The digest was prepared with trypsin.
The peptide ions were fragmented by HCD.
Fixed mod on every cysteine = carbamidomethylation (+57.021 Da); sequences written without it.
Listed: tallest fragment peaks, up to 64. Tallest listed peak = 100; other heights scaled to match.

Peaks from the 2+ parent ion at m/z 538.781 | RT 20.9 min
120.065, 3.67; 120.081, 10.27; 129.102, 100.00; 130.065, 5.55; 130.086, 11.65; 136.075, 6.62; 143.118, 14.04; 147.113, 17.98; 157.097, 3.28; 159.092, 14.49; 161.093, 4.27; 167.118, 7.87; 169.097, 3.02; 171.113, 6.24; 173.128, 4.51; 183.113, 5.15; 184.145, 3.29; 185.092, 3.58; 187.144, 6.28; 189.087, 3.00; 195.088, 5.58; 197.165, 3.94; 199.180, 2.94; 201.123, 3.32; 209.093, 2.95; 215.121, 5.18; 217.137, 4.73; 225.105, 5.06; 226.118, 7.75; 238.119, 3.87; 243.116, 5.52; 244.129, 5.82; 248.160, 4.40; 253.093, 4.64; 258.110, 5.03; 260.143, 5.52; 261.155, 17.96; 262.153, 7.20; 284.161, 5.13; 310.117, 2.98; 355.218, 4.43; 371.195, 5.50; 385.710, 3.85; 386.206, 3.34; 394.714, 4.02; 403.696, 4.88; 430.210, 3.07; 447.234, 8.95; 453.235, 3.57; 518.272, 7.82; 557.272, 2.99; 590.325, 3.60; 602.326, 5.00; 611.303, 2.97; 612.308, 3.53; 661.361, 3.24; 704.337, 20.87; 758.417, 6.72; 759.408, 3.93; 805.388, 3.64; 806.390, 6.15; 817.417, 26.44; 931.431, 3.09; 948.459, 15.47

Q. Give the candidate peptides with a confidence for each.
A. KMIGEAWNK
How sure: 0.99

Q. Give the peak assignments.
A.
m/z 129.10: y1-H2O
m/z 817.42: y7
m/z 704.34: y6
m/z 147.11: y1
m/z 261.16: y2
m/z 948.46: y8
m/z 159.09: immonium W
m/z 130.09: y1-NH3
m/z 447.23: y3
m/z 518.27: y4
m/z 244.13: y2-NH3
m/z 243.12: b2-NH3
m/z 260.14: b2
m/z 258.11: internal GEA
m/z 355.22: b3-H2O
m/z 931.43: y8-NH3
m/z 430.21: y3-NH3

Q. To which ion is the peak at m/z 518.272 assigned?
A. The identity of the m/z 518.272 peak is y4: the last 4 residues (AWNK), charge 1+.

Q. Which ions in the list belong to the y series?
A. y1, y2, y3, y4, y6, y7 and y8.

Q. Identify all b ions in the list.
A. b2.